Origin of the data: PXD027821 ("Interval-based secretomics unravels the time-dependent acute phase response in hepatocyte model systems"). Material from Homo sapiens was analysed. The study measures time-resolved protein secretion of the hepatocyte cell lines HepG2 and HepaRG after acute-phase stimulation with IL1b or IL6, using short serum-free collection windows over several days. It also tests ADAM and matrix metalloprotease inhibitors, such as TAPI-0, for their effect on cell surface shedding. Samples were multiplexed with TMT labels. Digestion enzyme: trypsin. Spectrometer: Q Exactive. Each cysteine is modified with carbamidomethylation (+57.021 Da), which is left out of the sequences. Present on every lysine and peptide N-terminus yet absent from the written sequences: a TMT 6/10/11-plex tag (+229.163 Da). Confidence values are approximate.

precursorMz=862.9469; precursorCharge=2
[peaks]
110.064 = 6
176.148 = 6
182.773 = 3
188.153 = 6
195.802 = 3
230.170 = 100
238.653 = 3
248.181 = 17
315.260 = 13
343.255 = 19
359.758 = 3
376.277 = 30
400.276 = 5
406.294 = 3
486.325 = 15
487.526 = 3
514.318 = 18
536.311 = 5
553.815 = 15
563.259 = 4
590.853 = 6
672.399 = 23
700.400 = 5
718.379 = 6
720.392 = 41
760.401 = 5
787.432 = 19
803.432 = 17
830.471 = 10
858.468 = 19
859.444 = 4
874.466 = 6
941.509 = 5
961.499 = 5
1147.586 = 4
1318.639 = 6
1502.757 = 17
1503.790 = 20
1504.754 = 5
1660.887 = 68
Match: LGNWSAM(ox)PSCK
ID confidence: very strong
PTMs: oxidation on M7
Chemical formula: C69[13C]8H123N17[15N]2O21S2
Share of listed intensity explained: 64%
Bond coverage: 9 of 10
Protein's organism: Homo sapiens
Observed mass: 1723.879 Da
Fragment annotation:
230.170  whole tag
315.260  a1+
343.255  b1+
376.277  y1+
400.276  b2+
486.325  a3+
514.318  b3+
536.311  y2+
672.399  a4+
700.400  b4+
720.392  y4+
787.432  b5+
803.432  y5-CH4SO+
830.471  a6+
858.468  b6+
874.466  y6-CH4SO+
941.509  b7-CH4SO+
961.499  y7-CH4SO+
1147.586  y8-CH4SO+
1318.639  y10-CH4SO+